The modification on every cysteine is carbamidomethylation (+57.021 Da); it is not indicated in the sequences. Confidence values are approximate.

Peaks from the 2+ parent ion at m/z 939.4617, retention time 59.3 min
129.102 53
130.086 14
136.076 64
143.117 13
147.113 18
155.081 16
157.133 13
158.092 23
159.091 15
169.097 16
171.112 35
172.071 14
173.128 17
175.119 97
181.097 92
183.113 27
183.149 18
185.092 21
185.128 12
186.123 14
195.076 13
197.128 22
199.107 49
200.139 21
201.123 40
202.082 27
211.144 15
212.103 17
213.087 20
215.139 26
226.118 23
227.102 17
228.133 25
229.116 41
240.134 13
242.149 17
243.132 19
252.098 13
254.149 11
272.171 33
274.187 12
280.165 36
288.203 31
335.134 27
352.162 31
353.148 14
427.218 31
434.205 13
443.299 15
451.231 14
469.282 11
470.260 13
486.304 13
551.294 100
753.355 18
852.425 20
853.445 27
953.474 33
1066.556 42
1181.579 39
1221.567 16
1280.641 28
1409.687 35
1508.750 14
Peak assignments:
| m/z | ion |
|---|---|
| 158.092 | y1-NH3 |
| 172.071 | b2 |
| 175.119 | y1 |
| 252.098 | b3-NH3 |
| 352.162 | b4-H2O |
| 353.148 | b4-NH3 |
| 427.218 | int PTVE |
| 451.231 | b5-H2O |
| 551.294 | y5 |
| 753.355 | y7 |
| 852.425 | y8 |
| 953.474 | y9 |
| 1066.556 | y10 |
| 1181.579 | y11 |
| 1280.641 | y12 |
| 1409.687 | y13 |
| 1508.750 | y14 |
Proposed peptide: GNPTVEVDITVSDGTFAR, probability 0.99
Bonds covered: 11 of 17
Neutral mass: 1876.909 Da

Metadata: The digestion used trypsin. Ion dissociation was performed by HCD.